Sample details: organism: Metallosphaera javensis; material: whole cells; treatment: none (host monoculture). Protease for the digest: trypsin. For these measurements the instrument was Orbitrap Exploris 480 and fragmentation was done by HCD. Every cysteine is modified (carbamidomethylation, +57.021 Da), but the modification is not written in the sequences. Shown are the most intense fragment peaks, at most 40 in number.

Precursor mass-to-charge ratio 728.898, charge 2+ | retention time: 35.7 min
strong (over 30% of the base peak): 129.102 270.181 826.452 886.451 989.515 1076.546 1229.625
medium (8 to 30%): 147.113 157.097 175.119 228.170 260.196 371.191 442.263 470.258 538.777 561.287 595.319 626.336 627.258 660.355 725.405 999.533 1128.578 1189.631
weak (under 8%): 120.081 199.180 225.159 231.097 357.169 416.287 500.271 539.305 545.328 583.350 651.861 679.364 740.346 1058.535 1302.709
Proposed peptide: VKTELPEVGEDIK
ID confidence: secure, 99%
Modifications: none
Calculated monoisotopic mass: 1455.7821 Da
Intensity explained: 41%
Bonds covered: 9 of 12
Precursor neutral mass: 1455.781 Da
Peak assignments: [(129.102, "y1-H2O"), (147.113, "y1"), (228.170, "b2"), (260.196, "y2"), (500.271, "y9++"), (561.287, "y5"), (627.258, "internal PEVGED"), (660.355, "y6"), (679.364, "y12++"), (886.451, "y8"), (999.533, "y9"), (1128.578, "y10"), (1229.625, "y11")]